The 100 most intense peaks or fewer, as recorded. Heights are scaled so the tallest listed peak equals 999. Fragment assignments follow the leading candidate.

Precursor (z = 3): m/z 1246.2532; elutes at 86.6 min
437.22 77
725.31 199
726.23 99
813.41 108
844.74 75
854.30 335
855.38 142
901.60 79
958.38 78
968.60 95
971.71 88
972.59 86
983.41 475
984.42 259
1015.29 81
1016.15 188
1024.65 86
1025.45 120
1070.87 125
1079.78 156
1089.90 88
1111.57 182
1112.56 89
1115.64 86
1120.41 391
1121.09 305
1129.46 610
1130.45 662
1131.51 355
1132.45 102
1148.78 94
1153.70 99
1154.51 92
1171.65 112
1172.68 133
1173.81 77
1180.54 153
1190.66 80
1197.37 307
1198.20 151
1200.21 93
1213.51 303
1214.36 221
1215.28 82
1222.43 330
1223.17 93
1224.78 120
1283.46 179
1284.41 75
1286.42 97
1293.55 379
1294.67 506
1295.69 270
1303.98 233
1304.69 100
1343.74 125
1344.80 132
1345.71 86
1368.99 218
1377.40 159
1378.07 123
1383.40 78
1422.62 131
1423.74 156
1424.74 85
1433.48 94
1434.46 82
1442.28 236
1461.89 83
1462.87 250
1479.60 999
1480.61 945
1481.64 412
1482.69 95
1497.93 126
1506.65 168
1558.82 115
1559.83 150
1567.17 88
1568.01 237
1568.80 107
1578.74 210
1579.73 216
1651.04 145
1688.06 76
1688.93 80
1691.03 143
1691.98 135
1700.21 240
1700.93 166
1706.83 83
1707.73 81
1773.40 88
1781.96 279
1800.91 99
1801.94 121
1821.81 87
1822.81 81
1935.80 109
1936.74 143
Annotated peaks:
437.22 y3
725.31 y5
854.30 y6
983.41 y7
1130.45 y8
1293.55 y9
1422.62 y10
1479.60 y11
1578.74 y12
1706.83 y13
1821.81 y14
1936.74 y15
1025.45 y16^2
1089.90 y17^2
1197.37 y19^2
1283.46 y21^2
1383.40 y23^2
1462.87 y25^2
1568.01 y27^2
1180.54 y30^3
813.41 b7
1171.65 b11
1343.74 b13
1558.82 b15
1800.91 b17
958.38 b18^2
1016.15 b19^2
1129.46 b21^2
1222.43 b23^2
1303.98 b24^2
1442.28 b26^2
1506.65 b27^2
1651.04 b29^2
1700.21 b30^2
1781.96 b31^2
1213.51 y31^3 or b23-H2O^2
726.23 y5 13C
855.38 y6 13C
984.42 y7 13C
1131.51 y8 13C
1344.80 b13 13C
1480.61 y11 13C
1579.73 y12 13C
1707.73 y13 13C
1801.94 b17 13C
1822.81 y14 13C
Top candidate: VVM[Oxidation]EKPLGTSLATSQEIN[Deamidated]DQVGEYFEEC[Carbamidomethyl]QVYR
How sure: 0.65
Not ruled out: VVM[Oxidation]EKPLGTSLATSQ[Deamidated]EINDQVGEYFEEC[Carbamidomethyl]QVYR [0.25]; VVM[Oxidation]EKPLGTSLATSQEINDQ[Deamidated]VGEYFEEC[Carbamidomethyl]QVYR [0.05]
The fragments leave the site open.
Protein match: Glucose-6-phosphate 1-dehydrogenase (zwf, Q8XCJ6)
Species: Escherichia coli

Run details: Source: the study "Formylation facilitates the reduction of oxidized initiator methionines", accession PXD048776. Sample organism: Escherichia coli. Experimental condition: method: C18 nanoLC, Orbitrap Fusion Lumos, positive mode, DDA CID. Cleavage enzyme: trypsin. Ion dissociation was performed by CID. Fragment m/z values are accurate only to about 0.5.